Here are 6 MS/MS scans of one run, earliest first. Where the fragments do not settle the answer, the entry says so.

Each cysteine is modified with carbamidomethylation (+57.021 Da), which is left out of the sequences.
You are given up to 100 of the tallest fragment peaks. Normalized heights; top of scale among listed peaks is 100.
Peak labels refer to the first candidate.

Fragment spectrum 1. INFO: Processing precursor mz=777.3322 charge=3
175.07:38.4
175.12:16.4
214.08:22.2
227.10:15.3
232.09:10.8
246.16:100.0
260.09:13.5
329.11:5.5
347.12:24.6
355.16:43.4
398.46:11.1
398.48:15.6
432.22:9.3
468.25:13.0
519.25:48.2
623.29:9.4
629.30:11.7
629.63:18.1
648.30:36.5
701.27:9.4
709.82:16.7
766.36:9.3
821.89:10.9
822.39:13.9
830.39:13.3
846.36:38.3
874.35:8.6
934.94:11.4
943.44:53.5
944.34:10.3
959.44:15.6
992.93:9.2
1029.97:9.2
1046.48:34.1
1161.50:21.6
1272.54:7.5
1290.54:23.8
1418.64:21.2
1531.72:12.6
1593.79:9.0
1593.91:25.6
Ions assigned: y1 at 175.12, y2 at 246.16, y4 at 432.22, y5 at 519.25, y6 at 648.30, y8 at 944.34, b2 at 175.07, b3 at 232.09, b4 at 347.12, b7 at 701.27, y8-H3PO4 at 846.36, y9-H3PO4 at 959.44, y10-H3PO4 at 1046.48, y11-H3PO4 at 1161.50, y12-H3PO4 at 1290.54, y13-H3PO4 at 1418.64, y13-H3PO4++ at 709.82, y14-H3PO4 at 1531.72, y14-H3PO4++ at 766.36, y15-H3PO4++ at 830.39, y17-H3PO4++ at 943.44, b3-H2O at 214.08, b4-H2O at 329.11, int. PE at 227.10, int. SGD at 260.09, int. PEQ at 355.16, int. PEQI at 468.25
Possible peptides:
#1 SSGDPEQIKEDSLS(ph)EESADAR (0.99)
Formula: C89H145N26O45P
Mass error: +6.6 ppm
Protein match: Serine/threonine-protein kinase RIO2 (RIOK2, Q9BVS4)
Position in protein: 369-389

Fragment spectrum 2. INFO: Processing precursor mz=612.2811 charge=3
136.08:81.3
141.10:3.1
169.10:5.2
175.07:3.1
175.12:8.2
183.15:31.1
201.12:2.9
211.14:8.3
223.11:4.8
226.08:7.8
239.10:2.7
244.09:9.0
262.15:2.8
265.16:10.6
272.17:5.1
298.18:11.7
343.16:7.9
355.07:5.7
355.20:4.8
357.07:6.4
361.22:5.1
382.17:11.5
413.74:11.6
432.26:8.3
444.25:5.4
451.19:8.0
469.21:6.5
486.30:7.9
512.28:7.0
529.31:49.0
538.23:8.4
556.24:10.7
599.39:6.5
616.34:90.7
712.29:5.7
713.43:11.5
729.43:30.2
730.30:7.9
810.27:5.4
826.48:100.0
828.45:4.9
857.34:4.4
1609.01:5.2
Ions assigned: y1 at 175.12, y2 at 262.15, y3 at 361.22, y4 at 432.26, y5 at 529.31, y5++ at 265.16, y6 at 616.34, y7 at 729.43, y8 at 826.48, y8++ at 413.74, b2 at 175.07, y5-NH3 at 512.28, b3-H2O at 244.09, b4-H2O at 343.16, int. PA-CO at 141.10, int. PA at 169.10, int. PI-CO at 183.15, int. IS at 201.12, int. PI at 211.14, int. PIS at 298.18, int. SPAV at 355.20, immonium Y at 136.08
Possible peptides:
#1 SSSVGSS(ph)SSYPISPAVSR (0.20)
#2 SSS(ph)VGSSSSYPISPAVSR (0.20)
#3 SSSVGSSS(ph)SYPISPAVSR (0.20)
#4 SSSVGSSSS(ph)YPISPAVSR (0.15)
#5 anything else (0.25)

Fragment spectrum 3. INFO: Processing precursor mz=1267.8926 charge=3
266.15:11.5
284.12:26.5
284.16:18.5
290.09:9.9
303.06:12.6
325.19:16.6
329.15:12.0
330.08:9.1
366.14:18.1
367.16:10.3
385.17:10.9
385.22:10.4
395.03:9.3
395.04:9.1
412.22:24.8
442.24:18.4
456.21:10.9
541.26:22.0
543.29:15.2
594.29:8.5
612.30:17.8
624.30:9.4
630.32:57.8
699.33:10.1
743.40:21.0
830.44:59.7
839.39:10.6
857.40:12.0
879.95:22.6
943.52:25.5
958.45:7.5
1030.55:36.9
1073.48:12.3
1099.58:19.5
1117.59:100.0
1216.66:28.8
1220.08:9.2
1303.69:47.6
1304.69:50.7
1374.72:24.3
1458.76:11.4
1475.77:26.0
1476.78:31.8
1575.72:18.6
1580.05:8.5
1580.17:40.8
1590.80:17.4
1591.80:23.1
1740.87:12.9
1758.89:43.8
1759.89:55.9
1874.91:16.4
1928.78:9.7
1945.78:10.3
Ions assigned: y3 at 385.22, y4 at 442.24, y5 at 543.29, y6 at 630.32, y7 at 743.40, y8 at 830.44, y9 at 943.52, y10 at 1030.55, y11 at 1117.59, y12 at 1216.66, y13 at 1303.69, y14 at 1374.72, y15 at 1475.77, y16 at 1590.80, y18 at 1758.89, y18++ at 879.95, b3 at 284.16, b4 at 412.22, b5 at 541.26, b6 at 612.30, b7 at 699.33, b9 at 857.40, b10 at 958.45, b11 at 1073.48, y11-H2O at 1099.58, y18-H2O at 1740.87, b3-H2O at 266.15, b6-H2O at 594.29, b9-H2O at 839.39, b19-H3PO4 at 1945.78, int. DPA at 284.12, int. PVQ at 325.19, int. QEA at 329.15, int. PADT at 385.17, int. PADTA at 456.21, y13 isotope at 1304.69, y15 isotope at 1476.78, y16 isotope at 1591.80, y18 isotope at 1759.89
Possible peptides:
#1 SPVQEASSATDTDTNS(ph)QEDPADTASVSSLSLSTGHTK (0.55)
#2 SPVQEASSATDTDT(ph)NSQEDPADTASVSSLSLSTGHTK (0.25)
#3 SPVQEASSATDT(ph)DTNSQEDPADTASVSSLSLSTGHTK (0.15)
Protein match: Protein FAM91A1 (FAM91A1, Q658Y4)
Position in protein: 340-376

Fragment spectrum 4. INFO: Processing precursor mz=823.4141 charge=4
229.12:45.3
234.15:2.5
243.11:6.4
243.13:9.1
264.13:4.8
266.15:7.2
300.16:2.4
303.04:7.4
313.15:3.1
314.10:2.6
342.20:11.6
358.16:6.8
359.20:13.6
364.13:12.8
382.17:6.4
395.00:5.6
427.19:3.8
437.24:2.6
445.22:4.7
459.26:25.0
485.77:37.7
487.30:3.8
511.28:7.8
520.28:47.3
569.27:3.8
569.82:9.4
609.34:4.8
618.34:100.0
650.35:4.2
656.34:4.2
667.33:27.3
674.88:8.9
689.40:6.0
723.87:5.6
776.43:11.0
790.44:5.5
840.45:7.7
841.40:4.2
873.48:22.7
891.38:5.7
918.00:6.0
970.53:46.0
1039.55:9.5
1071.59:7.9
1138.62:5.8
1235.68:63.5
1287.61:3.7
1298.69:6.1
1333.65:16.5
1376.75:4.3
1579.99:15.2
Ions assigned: y3 at 359.20, y4 at 487.30, y6 at 689.40, y7 at 776.43, y8 at 873.48, y8++ at 437.24, y9 at 970.53, y9++ at 485.77, y10++ at 569.27, y12 at 1333.65, y12++ at 667.33, y12+++ at 445.22, y13++ at 723.87, b2 at 229.12, b3 at 342.20, b12 at 1287.61, y10-H3PO4 at 1039.55, y10-H3PO4++ at 520.28, y11-H3PO4 at 1138.62, y11-H3PO4++ at 569.82, y12-H3PO4 at 1235.68, y12-H3PO4++ at 618.34, y13-H3PO4++ at 674.88, b8-H2O at 841.40, int. NQ at 243.11, int. IE at 243.13, int. IED at 358.16, int. PVS(ph) at 364.13
Possible peptides:
#1 DLIEDSSVQKDGLNQTTIPVS(ph)PPSTTKPSR (0.90)
Formula: C136H229N38O54P
Mass error: +5.9 ppm
Protein match: La-related protein 4 (LARP4, Q71RC2)
Position in protein: 563-592

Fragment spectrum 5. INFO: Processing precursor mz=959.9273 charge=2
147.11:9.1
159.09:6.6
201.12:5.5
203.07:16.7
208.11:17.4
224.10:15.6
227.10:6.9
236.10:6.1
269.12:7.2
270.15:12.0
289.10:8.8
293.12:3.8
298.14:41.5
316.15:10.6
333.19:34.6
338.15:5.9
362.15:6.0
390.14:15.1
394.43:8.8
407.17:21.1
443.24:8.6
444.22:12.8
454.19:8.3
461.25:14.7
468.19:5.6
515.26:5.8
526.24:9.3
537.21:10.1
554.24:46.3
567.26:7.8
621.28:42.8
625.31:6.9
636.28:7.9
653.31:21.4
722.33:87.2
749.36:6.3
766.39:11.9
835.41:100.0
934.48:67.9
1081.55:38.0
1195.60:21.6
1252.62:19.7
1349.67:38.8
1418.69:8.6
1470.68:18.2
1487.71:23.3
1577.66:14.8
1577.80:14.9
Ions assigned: y1 at 147.11, y2 at 333.19, y3 at 461.25, y4 at 621.28, y5 at 722.33, y6 at 835.41, y7 at 934.48, y8 at 1081.55, y9 at 1195.60, y10 at 1252.62, y11 at 1349.67, b2 at 203.07, b3 at 316.15, y3-H2O at 443.24, y3-NH3 at 444.22, y12-H3PO4 at 1418.69, b3-H2O at 298.14, int. SL at 201.12, int. PGN at 269.12, int. CQ at 289.10, int. TCQ at 390.14, int. PGNFV at 515.26, immonium W at 159.09
Possible peptides:
#1 DSLSS(ph)PGNFVLTCQWK (0.80)
#2 DSLS(ph)SPGNFVLTCQWK (0.20)
Protein match: Breast cancer anti-estrogen resistance protein 3 (BCAR3, O75815)
Position in protein: 178-193

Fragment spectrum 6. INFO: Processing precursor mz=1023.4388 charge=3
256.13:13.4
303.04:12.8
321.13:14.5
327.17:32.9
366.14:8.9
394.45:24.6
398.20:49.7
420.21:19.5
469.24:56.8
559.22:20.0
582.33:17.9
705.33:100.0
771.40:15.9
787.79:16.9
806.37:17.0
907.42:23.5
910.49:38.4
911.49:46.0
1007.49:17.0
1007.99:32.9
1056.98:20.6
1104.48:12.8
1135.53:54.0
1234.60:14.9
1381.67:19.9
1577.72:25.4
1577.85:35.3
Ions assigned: y4 at 420.21, y7 at 705.33, y8 at 806.37, y9 at 907.42, y11 at 1135.53, y12 at 1234.60, y13 at 1381.67, int. TPG at 256.13, int. PGMSAD at 559.22
Possible peptides:
#1 ESLS(ph)GDTGSLSCDNALFVIDTTPGMSADK (0.30)
#2 ES(ph)LSGDTGSLSCDNALFVIDTTPGMSADK (0.30)
#3 ESLSGDTGS(ph)LSCDNALFVIDTTPGMSADK (0.15)
#4 ESLSGDTGSLS(ph)CDNALFVIDTTPGMSADK (0.10)
#5 anything else (0.15)
Protein match: Deoxynucleotidyltransferase terminal-interacting protein 2 (DNTTIP2, Q5QJE6)
Position in protein: 473-501

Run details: Material from Homo sapiens was analysed. Recorded for this sample: strain: U2OS; material: cells; genotype: stable HA-RelA expression; treatment: etoposide; dose: 50 µM; time: 120 min; medium: DMEM with 10% FBS; extract: anti-HA RelA immunoprecipitation, TiO2 phosphopeptide enrichment. Protease used: trypsin. Mass spectrometer Q Exactive HF, fragmentation HCD.